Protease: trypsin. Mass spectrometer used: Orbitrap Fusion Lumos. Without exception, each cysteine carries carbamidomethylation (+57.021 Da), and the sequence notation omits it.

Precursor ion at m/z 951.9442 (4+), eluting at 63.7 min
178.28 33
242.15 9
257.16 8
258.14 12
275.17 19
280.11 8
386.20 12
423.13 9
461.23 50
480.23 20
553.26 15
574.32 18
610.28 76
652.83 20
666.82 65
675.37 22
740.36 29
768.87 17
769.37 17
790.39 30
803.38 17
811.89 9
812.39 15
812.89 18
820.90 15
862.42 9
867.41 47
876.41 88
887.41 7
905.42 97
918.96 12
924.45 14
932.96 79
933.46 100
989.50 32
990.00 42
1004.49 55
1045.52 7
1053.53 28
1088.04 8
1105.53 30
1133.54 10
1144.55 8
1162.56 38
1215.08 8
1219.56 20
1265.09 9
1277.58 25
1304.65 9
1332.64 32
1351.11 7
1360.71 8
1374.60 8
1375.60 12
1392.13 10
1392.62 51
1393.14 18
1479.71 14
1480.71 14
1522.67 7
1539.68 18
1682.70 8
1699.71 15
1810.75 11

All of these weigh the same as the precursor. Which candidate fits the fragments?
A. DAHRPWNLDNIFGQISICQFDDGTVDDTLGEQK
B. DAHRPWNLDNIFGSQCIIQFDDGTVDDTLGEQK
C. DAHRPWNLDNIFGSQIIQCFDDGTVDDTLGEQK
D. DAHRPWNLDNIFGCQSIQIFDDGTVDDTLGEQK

DAHRPWNLDNIFGSQIIQCFDDGTVDDTLGEQK, choice C. Ion types: b and y; matched: 24 for A, 24 for B, 28 for C and 22 for D.

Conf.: 99%
Ion assignments: 275.17 = y2 +QK | 461.23 = y4 +GE | 574.32 = y5 +L | 675.37 = y6 +T | 790.39 = y7 +D | 905.42 = y8 +D | 1004.49 = y9 +V | 1162.56 = y11 +GT | 1277.58 = y12 +D | 1392.62 = y13 +D | 1539.68 = y14 +F | 1699.71 = y15 +C | 480.23 = b4 | 1105.53 = b9 | 553.26 = b9++ | 1219.56 = b10 +N | 610.28 = b10++ | 1332.64 = b11 +I | 666.82 = b11++ | 1479.71 = b12 +F | 740.36 = b12++ | 768.87 = b13++ +G | 812.39 = b14++ +S | 876.41 = b15++ +Q | 932.96 = b16++ +I | 989.50 = b17++ +I | 1053.53 = b18++ +Q | 1133.54 = b19++ +C | 257.16 = y2-H2O | 258.14 = y2-NH3 | 386.20 = y3-H2O | 887.41 = y8-H2O | 1144.55 = y11-H2O | 1374.60 = y13-H2O | 1682.70 = y15-NH3 | 1810.75 = y16-NH3 | 803.38 = b14-H2O++ | 867.41 = b15-H2O++ | 924.45 = b16-NH3++ | 1392.13 = b24-H2O++ | 1304.65 = a11 | 242.15 = QI internal | 423.13 = CFD internal | 769.37 = b13++ isotope | 812.89 = b14++ isotope | 933.46 = b16++ isotope | 990.00 = b17++ isotope | 1375.60 = y13-H2O isotope | 1480.71 = b12 isotope